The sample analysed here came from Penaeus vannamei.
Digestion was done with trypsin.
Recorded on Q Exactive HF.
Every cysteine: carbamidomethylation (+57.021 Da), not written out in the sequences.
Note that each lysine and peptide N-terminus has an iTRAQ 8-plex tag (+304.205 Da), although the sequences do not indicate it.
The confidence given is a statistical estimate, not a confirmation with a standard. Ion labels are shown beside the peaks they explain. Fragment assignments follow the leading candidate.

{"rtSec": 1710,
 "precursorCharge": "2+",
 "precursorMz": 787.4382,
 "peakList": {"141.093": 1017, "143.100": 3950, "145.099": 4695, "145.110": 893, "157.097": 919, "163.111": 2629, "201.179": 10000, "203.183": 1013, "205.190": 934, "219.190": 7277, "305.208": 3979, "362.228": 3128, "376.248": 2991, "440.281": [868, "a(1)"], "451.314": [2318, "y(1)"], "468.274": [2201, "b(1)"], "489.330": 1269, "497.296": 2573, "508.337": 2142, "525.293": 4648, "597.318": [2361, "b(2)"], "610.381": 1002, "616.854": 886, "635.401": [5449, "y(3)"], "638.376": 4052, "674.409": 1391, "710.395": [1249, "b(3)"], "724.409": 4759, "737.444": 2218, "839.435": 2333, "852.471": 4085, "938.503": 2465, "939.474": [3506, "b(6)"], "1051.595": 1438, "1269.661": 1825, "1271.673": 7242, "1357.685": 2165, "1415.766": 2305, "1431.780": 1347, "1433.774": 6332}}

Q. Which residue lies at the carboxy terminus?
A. Residue: lysine (K).

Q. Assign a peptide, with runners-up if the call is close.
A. YEIGGDPSK
Chance of being right: 98%

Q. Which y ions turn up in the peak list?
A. y1 and y3.

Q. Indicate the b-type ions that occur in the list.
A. b1, b2, b3 and b6.